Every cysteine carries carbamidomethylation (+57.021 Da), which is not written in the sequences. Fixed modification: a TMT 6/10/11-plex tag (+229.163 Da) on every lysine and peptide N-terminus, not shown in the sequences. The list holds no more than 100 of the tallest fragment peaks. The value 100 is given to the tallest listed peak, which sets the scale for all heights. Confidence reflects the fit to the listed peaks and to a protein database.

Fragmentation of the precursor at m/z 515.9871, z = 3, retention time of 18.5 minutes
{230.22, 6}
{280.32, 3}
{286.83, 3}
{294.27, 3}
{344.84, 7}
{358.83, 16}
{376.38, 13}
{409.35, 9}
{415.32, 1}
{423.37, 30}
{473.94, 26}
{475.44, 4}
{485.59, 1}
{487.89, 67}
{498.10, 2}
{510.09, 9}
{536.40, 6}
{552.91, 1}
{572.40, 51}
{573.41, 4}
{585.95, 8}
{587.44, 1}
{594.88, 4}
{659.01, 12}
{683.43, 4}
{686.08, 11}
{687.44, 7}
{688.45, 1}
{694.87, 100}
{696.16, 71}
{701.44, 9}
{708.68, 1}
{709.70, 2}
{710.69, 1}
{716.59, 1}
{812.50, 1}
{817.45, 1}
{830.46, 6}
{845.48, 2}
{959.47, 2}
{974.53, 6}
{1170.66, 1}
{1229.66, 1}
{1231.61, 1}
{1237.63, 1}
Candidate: KEEEPVK 99%
Mods: only the fixed ones
Mass error: +0.8 ppm
Explained intensity: 47%
Neutral mass: 1544.939 Da
Peptide ends: one end was not made by the enzyme
Fragment annotation: 487.89 b4^2; 572.40 y3; 423.37 b3^2; 358.83 b2^2; 376.38 y1; 701.44 y4; 510.09 p-H2O^3; 585.95 b6^2; 536.40 b5^2; 830.46 y5; 974.53 b4; 573.41 y3+i; 683.43 y4-H2O; 475.44 y2; 294.27 b1^2; 286.83 y3^2; 959.47 y6; 845.48 b3; 1170.66 b6; 587.44 b1

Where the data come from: The sample material stems from Homo sapiens. Sample details: run type: fraction series; strain: Jurkat; material: cells; health: T-cell acute lymphoblastic leukemia cell line; time: 4 hours; tmt channels: vehicle (DMSO) x3, ALV1 1 µM, ALV2 1 µM; fraction: 3. enzyme=trypsin. MS instrument: Orbitrap Fusion Lumos | fragmentation: CID. Fragment masses are of low resolution, good to about 0.5 m/z.